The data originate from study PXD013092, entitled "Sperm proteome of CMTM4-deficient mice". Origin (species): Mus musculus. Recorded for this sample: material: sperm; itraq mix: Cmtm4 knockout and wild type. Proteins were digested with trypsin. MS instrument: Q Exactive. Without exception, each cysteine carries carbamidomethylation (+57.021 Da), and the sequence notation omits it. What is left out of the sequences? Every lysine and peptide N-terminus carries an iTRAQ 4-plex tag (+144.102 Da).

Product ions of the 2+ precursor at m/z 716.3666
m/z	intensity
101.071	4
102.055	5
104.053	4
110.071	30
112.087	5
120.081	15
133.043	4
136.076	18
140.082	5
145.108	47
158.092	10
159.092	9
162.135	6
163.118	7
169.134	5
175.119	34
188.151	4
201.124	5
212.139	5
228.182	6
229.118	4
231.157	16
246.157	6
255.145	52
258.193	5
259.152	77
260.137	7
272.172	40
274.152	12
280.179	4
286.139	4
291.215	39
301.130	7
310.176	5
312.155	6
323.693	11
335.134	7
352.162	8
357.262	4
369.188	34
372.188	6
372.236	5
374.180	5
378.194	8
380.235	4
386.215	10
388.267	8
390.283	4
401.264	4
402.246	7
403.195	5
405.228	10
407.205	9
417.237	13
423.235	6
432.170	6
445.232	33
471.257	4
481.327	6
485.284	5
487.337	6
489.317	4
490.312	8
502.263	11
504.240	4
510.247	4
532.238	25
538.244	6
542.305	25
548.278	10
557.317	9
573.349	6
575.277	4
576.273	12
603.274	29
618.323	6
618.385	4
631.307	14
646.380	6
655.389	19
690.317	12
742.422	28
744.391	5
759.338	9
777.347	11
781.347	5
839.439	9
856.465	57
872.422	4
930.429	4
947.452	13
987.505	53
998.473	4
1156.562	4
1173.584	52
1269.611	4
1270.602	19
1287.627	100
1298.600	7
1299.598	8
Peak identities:
175.119 y1 +R
272.172 y2 +P
386.215 y3 +N
485.284 y4 +V
542.305 y5 +G
655.389 y6 +L
742.422 y7 +S
856.465 y8 +N
987.505 y9 +M
1173.584 y10 +W
259.152 b1 +N
445.232 b2 +W
576.273 b3 +M
690.317 b4 +N
777.347 b5 +S
947.452 b7 +LG
158.092 y1-17
255.145 y2-17
369.188 y3-17
839.439 y8-17
1156.562 y10-17
759.338 b5-18
872.422 b6-18
930.429 b7-17
231.157 a1
417.237 a2
548.278 a3
201.124 internal SL
372.188 internal NSLG
432.170 internal WMN
104.053 imm M
112.087 imm R-17
159.092 imm W
145.108 tag ion
ID: NWMNSLGVNPR [99%]
Chemical formula: C59[13C]3H98N19[15N]O17S
Share of listed intensity explained: 54%
Bonds covered: 10 of 10
Protein match: Plastin-2 (Lcp1, Q61233)
Residues: 402-412
Organism: Mus musculus
Order not shown by the fragments: none